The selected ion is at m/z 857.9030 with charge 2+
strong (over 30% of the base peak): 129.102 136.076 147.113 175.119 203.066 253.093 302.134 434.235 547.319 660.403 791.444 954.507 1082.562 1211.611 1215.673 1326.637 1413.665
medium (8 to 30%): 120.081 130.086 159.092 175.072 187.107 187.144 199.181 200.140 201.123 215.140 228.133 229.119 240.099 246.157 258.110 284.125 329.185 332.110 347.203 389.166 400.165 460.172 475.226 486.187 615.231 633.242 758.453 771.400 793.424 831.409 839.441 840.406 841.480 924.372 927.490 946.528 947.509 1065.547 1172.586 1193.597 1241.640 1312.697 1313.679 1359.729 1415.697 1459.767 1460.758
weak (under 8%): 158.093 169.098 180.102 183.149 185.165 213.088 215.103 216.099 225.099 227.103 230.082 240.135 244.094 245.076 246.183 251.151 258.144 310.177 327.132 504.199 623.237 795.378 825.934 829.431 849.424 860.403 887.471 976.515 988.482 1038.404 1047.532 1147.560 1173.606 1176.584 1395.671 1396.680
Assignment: SDVSDEQYMILSTAR, 99%
PTMs: none
Chemical formula: C71H115N19O28S
Bonds covered: 13 of 14
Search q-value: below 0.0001
From protein: Vacuolar protein sorting-associated protein 35 (100120819, A0A7M7G6D6)
Position in protein: 503-517
Taxon: Nasonia vitripennis
Order taken from the database: S1-D2
Ion assignments: 136.076 Y immonium, 158.093 y1-NH3, 169.098 internal VS-H2O, 175.072 a2, 175.119 y1, 187.107 internal VS, 201.123 internal LS, 203.066 b2, 215.103 internal DV, 240.099 internal EQ-H2O, 245.076 internal DE, 246.157 y2, 258.110 internal EQ, 284.125 b3-H2O, 302.134 b3, 332.110 internal SDE, 347.203 y3, 389.166 b4, 434.235 y4, 486.187 b5-H2O, 547.319 y5, 615.231 b6-H2O, 633.242 b6, 660.403 y6, 791.444 y7, 954.507 y8, 1065.547 y9-NH3, 1082.562 y9, 1193.597 y10-H2O, 1211.611 y10, 1326.637 y11, 1413.665 y12

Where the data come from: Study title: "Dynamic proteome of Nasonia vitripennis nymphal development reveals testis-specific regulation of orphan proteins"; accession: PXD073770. Sample species: Nasonia vitripennis. The protein sample was treated with trypsin for digestion. Mass spectrometer: Q Exactive HF.